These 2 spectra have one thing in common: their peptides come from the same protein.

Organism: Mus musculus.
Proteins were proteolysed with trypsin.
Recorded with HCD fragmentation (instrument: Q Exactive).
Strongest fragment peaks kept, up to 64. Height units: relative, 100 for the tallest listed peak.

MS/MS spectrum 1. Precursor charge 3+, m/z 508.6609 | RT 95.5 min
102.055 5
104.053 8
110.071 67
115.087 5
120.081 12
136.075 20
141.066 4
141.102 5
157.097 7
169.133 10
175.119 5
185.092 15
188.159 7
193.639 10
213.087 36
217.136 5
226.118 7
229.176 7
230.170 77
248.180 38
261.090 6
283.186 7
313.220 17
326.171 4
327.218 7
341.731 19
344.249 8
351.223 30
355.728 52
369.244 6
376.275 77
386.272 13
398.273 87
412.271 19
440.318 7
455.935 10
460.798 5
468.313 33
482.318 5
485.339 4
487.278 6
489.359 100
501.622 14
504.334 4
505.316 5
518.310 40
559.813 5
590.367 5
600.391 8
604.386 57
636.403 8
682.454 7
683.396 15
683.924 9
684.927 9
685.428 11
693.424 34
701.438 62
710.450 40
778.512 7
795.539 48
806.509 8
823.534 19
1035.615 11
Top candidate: (tmt)-RVPAGLPDLK(tmt) (prob. 99%)
Fragment assignments: 185.09 [PD-CO internal], 193.64 [b1 2+], 213.09 [PD internal], 226.12 [PAG internal], 230.17 [intact tag], 283.19 [b3-NH3 2+], 326.17 [LPD internal], 327.22 [b4 2+], 351.22 [y4 2+], 355.73 [b5 2+], 376.28 [y1], 386.27 [b1], 412.27 [b6 2+], 460.80 [b7 2+], 468.31 [b2-NH3], 485.34 [b2], 489.36 [y2], 518.31 [b8 2+], 604.39 [y3], 636.40 [b4-NH3], 682.45 [a5], 693.42 [b5-NH3], 701.44 [y4], 710.45 [b5], 795.54 [a6], 806.51 [b6-NH3], 823.53 [b6], 1035.62 [b8]

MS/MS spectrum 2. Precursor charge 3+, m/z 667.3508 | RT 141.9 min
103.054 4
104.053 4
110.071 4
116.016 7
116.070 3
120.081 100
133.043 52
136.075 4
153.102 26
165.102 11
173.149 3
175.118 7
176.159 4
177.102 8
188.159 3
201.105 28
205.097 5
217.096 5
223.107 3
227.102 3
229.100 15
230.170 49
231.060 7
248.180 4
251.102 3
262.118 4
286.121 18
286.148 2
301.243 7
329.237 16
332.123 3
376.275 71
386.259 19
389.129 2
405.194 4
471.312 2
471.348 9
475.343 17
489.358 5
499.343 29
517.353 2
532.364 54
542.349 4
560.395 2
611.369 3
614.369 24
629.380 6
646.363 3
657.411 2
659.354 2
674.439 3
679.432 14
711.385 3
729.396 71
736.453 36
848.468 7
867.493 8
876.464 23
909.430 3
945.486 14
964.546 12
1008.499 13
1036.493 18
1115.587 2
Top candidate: (tmt)-VGIN(deam)DFC(cam)PMGFGVK(tmt) (prob. 99%)
Fragment assignments: 104.05 [imm. M], 120.08 [imm. F], 133.04 [imm. C(cam)], 177.10 [GF-CO internal], 201.11 [PM-CO internal], 205.10 [GF internal], 229.10 [PM internal], 230.17 [intact tag], 231.06 [N(deam)D internal], 262.12 [GFG internal], 286.12 [PMG internal], 301.24 [a1], 329.24 [b1], 376.28 [y1], 386.26 [b2], 389.13 [C(cam)PM internal], 471.35 [a3], 475.34 [y2], 499.34 [b3], 532.36 [y3], 614.37 [b4], 679.43 [y4], 711.39 [b5-H2O], 729.40 [b5], 736.45 [y5], 848.47 [a6], 867.49 [y6], 876.46 [b6], 964.55 [y7], 1008.50 [a7], 1036.49 [b7]

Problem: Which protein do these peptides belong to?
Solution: Biglycan (Bgn, P28653).

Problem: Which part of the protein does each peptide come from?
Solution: RVPAGLPDLK (292-301), VGINDFCPMGFGVK (316-329).

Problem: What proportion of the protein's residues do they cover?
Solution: The covered part amounts to 24 of 369 residues (7%).